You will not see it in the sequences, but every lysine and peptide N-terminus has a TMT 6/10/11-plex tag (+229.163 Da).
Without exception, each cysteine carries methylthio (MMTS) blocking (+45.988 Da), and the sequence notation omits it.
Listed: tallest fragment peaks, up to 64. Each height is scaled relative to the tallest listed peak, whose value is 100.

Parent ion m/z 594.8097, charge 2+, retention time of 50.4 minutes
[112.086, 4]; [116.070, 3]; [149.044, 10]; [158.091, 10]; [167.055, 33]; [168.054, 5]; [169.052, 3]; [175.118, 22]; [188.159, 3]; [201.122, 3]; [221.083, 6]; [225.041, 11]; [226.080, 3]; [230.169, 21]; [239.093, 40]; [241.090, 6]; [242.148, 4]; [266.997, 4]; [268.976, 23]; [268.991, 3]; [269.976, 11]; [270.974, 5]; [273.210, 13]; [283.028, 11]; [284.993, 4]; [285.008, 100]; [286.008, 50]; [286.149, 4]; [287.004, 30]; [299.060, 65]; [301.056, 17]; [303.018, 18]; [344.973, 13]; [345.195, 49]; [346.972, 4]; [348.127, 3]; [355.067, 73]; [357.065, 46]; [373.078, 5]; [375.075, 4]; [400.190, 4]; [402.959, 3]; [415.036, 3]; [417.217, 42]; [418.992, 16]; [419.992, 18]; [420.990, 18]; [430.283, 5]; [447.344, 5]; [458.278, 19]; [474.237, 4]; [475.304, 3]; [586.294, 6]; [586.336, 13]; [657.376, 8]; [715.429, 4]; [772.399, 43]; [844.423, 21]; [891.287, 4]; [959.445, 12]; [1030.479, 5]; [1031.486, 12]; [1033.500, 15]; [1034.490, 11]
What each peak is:
* 112.086 = immonium R-NH3
* 158.091 = y1-NH3+
* 175.118 = y1+
* 230.169 = tag ion
* 286.149 = y2-NH3+
* 345.195 = b1+
* 400.190 = y3-NH3+
* 417.217 = y3+
* 430.283 = a2+
* 458.278 = b2+
* 586.294 = prec-NH3++
* 586.336 = b3+
* 657.376 = b4+
* 772.399 = b5+
* 844.423 = y7+
Peptide matches:
1) DLQADNQR [0.99]
Molecular formula: C45[13C]4H82N15[15N]O18
Calculated monoisotopic mass: 1187.6098 Da
Mass error: -4.1 ppm
Cleavages seen: 6 of 7
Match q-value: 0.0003
Measured neutral mass: 1187.605 Da

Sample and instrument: Organisms in this study: Mus musculus and Rattus norvegicus. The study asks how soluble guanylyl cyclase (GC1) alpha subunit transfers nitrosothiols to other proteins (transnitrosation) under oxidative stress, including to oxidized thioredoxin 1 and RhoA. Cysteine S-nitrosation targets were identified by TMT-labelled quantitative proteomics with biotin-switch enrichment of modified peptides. Peptides were generated by digestion with trypsin. Tandem mass spectra were obtained on Q Exactive HF.